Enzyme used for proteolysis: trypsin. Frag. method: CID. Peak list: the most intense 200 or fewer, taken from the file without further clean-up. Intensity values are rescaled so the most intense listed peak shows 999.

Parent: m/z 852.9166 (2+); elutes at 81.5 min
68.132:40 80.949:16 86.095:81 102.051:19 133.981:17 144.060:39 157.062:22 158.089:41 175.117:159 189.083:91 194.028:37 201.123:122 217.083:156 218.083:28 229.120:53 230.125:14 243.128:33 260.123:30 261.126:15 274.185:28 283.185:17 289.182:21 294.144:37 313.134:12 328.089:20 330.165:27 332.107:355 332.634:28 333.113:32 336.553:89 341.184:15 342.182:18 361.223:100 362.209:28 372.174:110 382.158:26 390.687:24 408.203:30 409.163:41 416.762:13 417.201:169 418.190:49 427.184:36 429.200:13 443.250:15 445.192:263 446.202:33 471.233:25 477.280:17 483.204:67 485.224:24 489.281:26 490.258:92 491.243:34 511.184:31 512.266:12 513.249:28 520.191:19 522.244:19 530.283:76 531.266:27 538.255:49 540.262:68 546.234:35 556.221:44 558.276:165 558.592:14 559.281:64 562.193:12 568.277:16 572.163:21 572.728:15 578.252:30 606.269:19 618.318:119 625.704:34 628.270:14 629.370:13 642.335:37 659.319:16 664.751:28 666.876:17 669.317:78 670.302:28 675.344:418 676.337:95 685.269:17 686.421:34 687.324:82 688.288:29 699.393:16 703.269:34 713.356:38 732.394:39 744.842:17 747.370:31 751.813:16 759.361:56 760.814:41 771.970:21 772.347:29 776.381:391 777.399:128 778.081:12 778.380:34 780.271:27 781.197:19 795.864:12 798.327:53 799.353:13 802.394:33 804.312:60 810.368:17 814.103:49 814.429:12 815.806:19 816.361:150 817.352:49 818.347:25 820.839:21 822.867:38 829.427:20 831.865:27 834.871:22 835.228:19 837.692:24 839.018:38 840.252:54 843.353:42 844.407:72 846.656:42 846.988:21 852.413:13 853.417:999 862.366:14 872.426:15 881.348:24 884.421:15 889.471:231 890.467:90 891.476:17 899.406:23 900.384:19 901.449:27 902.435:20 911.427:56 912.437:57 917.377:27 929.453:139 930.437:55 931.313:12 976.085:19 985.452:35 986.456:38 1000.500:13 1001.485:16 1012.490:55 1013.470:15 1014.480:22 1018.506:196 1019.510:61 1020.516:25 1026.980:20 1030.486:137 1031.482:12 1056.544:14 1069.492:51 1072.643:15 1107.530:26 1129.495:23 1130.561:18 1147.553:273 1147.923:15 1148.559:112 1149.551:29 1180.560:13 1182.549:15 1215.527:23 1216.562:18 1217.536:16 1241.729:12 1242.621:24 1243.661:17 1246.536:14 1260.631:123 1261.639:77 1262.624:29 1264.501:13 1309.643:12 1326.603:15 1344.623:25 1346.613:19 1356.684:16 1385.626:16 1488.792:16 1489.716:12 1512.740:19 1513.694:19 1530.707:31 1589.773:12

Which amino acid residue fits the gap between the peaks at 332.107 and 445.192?
Between the peaks lies a gap of 113.085, matching leucine or isoleucine (L/I), for which the residue mass is 113.084.

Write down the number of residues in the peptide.
Peptide length = 15 residues.

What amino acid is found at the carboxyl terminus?
R, arginine.

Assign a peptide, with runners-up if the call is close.
SEDILEEITGQESVR
Probability correct: 0.99

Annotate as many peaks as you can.
175.12 y_1+; 274.19 y_2+; 361.22 y_3+; 490.26 y_4+; 618.32 y_5+; 675.34 y_6+; 776.38 y_7+; 889.47 y_8+; 1018.51 y_9+; 1147.55 y_10+; 1260.63 y_11+; 217.08 b_2+; 332.11 b_3+; 445.19 b_4+; 558.28 b_5+; 687.32 b_6+; 816.36 b_7+; 929.45 b_8+; 1030.49 b_9+; 1344.62 b_12+; 1530.71 b_14+; 158.09 y_1-NH3+; 759.36 y_7-NH3+; 1000.50 y_9-H2O+; 1001.49 y_9-NH3+; 1242.62 y_11-H2O+; 1356.68 y_12-NH3+; 427.18 b_4-H2O+; 540.26 b_5-H2O+; 669.32 b_6-H2O+; 911.43 b_8-H2O+; 1012.49 b_9-H2O+; 1069.49 b_10-H2O+; 1326.60 b_12-H2O+; 1513.69 b_14-NH3+; 189.08 a_2+; 530.28 a_5+; 659.32 a_6+; 901.45 a_8+; 844.41 precursor-NH3++; 201.12 internal DI-CO; 229.12 internal DI; 372.17 internal LEE; 86.10 imm(L/I); 230.13 internal DI M+1; 333.11 b_3+ M+1; 559.28 b_5+ M+1; 890.47 y_8+ M+1; 891.48 y_8+ M+2; 912.44 b_8-H2O+ M+1; 1019.51 y_9+ M+1; 1020.52 y_9+ M+2; 1031.48 b_9+ M+1; 1148.56 y_10+ M+1; 1261.64 y_11+ M+1

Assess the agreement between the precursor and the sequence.
Against the calculated m/z of 852.9180, the error is -1.6 ppm.

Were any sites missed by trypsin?
No missed sites.

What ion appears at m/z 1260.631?
The signal at m/z 1260.631 is annotated y_11+: the last 11 residues (LEEITGQESVR), charge 1+.

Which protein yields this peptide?
Large ribosomal subunit protein uL5 (rpl5, P50557), residues 33 to 47.